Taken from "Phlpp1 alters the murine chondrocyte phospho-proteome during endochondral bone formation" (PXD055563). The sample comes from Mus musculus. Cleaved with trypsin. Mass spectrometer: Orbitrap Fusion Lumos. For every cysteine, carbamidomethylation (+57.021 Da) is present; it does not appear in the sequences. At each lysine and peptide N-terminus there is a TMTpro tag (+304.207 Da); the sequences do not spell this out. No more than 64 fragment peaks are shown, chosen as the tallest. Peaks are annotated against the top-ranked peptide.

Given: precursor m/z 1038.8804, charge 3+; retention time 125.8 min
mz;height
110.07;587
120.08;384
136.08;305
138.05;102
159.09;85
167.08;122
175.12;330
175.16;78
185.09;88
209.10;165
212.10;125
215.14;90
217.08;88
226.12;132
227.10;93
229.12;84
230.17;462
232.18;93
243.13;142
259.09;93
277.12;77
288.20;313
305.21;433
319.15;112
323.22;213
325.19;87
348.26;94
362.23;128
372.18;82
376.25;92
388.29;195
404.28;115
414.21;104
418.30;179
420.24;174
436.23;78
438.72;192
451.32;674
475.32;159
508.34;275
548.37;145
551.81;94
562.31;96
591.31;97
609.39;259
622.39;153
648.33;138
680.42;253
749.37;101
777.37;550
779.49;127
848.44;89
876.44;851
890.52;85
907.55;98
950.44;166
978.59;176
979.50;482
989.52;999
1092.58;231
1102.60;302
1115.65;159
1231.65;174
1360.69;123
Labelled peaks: y1 +K = 451.32, y2 +G = 508.34, y3 +T = 609.39, y4 +A = 680.42, y5 +V = 779.49, y6 +Q = 907.55, y7 +A = 978.59, y8 +H = 1115.65, b1 +D = 420.24, b3 +GN = 591.31, b4 +G = 648.33, b5 +E = 777.37, b6 +V = 876.44, b7 +L = 989.52, b8 +L = 1102.60, b9 +E = 1231.65, b10 +E = 1360.69, y6-NH3 = 890.52, a5 = 749.37, a6 = 848.44, internal-HA = 209.10, internal-LE-CO = 215.14, internal-SE = 217.08, internal-EV = 229.12, internal-LE = 243.13, internal-EE = 259.09, internal-EF = 277.12, internal-LEE = 372.18, internal-YIH = 414.21, internal-HAQV = 436.23, H immonium = 110.07, F immonium = 120.08, Y immonium = 136.08, tag ion = 305.21
Ranking:
1. DGNGEVLLEEFSEYIHAQVATGK, very strong
Molecular formula: C126[13C]14H218N30[15N]4O45; Calculated monoisotopic mass: 3113.6166 Da; Share of listed intensity explained: 63%; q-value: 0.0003; Observed mass: 3113.619 Da